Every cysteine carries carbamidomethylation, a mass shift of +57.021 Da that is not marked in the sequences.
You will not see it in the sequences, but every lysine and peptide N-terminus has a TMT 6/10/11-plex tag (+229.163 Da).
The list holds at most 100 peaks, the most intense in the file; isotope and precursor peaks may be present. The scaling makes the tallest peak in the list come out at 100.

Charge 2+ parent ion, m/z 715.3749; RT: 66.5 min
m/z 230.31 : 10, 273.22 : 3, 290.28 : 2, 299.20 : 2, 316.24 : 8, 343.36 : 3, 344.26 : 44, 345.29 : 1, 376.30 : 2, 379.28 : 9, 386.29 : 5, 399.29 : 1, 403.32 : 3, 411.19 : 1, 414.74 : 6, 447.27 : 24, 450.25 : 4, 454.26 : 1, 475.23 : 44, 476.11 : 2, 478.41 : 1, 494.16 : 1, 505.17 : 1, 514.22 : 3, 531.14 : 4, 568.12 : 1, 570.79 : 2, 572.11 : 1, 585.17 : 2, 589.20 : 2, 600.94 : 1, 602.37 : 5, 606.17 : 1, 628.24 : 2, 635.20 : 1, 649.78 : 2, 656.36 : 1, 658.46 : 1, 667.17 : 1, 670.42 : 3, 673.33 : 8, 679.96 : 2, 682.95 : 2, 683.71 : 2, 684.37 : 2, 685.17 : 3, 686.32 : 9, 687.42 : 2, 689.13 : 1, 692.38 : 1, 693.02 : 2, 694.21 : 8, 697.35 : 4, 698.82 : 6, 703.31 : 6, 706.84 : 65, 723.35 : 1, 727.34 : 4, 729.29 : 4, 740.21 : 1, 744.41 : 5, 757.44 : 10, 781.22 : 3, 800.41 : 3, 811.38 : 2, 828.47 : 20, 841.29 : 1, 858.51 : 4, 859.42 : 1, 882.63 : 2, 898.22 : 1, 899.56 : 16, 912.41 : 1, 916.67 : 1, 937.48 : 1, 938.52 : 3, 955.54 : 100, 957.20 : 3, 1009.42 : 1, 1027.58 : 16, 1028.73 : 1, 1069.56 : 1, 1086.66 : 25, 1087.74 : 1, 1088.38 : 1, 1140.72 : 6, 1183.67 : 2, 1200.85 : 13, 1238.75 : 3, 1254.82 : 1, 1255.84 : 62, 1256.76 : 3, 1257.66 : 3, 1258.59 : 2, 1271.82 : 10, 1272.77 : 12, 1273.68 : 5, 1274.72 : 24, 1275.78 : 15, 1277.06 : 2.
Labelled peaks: 403.32 = y3 +IDR; 531.14 = y4 +Q; 602.37 = y5 +A; 673.33 = y6 +A; 744.41 = y7 +A; 858.51 = y8 +N; 955.54 = y9 +P; 1086.66 = y10 +M; 344.26 = b1 +N; 475.23 = b2 +M; 686.32 = b4 +PN; 757.44 = b5 +A; 828.47 = b6 +A; 899.56 = b7 +A; 1027.58 = b8 +Q; 1140.72 = b9 +I; 1255.84 = b10 +D; 273.22 = y2-NH3; 386.29 = y3-NH3; 514.22 = y4-NH3; 727.34 = y7-NH3; 938.52 = y9-NH3; 882.63 = b7-NH3; 1238.75 = b10-NH3; 316.24 = a1; 447.27 = a2; 800.41 = a6; 706.84 = precursor-H2O++; 476.11 = b2 M+1; 687.42 = b4 M+1; 859.42 = y8 M+1; 1028.73 = b8 M+1; 1087.74 = y10 M+1; 1256.76 = b10 M+1
Proposed peptide: NMPNAAAQIDR - 99%
Modified residues: only the fixed ones
Chemical formula: C56[13C]4H101N18[15N]O19S
Calculated monoisotopic mass: 1428.7346 Da
Precursor mass error: +0.4 ppm
Matched intensity: 70%
Protein match: Splicing factor U2af 38 kDa subunit (PAPYR_5106, A0ABQ8UJR6)
Protein's organism: Paratrimastix pyriformis
Specificity: one end was not made by the enzyme

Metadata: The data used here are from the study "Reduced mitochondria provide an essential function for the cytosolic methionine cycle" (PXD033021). Species: Paratrimastix pyriformis. Sample details: material: cells; tmt channels: differential centrifugation subcellular fractions (LOPIT). Proteins were subjected to digestion with trypsin. Mass spectrometer Orbitrap Fusion, fragmentation CID. Fragment masses are of low resolution, good to about 0.5 m/z.